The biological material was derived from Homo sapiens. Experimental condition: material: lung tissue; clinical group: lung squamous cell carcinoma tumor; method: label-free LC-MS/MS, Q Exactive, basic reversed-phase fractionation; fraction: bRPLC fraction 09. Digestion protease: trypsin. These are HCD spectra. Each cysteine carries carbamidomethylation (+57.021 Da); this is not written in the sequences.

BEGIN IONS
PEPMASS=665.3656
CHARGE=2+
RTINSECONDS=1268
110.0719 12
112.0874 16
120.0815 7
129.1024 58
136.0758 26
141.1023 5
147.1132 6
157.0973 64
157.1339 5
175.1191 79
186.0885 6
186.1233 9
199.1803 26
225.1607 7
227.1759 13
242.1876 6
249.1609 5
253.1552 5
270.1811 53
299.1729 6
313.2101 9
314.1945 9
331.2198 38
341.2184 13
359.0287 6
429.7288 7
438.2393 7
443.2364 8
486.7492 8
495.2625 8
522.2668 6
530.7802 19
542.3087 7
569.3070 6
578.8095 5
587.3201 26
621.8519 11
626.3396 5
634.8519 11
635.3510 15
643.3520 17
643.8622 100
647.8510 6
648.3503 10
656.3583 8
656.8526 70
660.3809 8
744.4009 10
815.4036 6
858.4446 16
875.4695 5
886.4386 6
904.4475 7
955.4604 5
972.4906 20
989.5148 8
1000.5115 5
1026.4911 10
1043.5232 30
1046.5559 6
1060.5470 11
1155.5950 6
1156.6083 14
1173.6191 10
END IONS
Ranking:
1. [+43.0058]-LIANNTTVERR (prob. 99%)
Molecular formula: C54H96N20O19
Monoisotopic mass: 1328.7161 Da
Matched intensity: 67%
Species: Homo sapiens
Neutral mass: 1328.717 Da
Peak identities: y1 (175.1191), y2 (331.2198), y5 (660.3809), y7 (875.4695), y7 2+ (438.2393), y8 (989.5148), y8 2+ (495.2625), y9 (1060.5470), y9 2+ (530.7802), y10 (1173.6191), y10 2+ (587.3201), b1 (157.0973), b2 (270.1811), b3 (341.2184), b5 (569.3070), y2-H2O (313.2101), y2-NH3 (314.1945), y3-NH3 (443.2364), y4-NH3 (542.3087), y5-NH3 (643.3520), y6-NH3 (744.4009), y7-NH3 (858.4446), y7-NH3 2+ (429.7288), y8-NH3 (972.4906), y8-NH3 2+ (486.7492), y9-NH3 (1043.5232), y9-NH3 2+ (522.2668), y10-NH3 (1156.6083), y10-NH3 2+ (578.8095), a1 (129.1024), a2 (242.1876), precursor-H2O 2+ (656.3583), precursor-NH3 2+ (656.8526), internal AN (186.0885), internal IAN (299.1729), immonium R-NH3 (112.0874)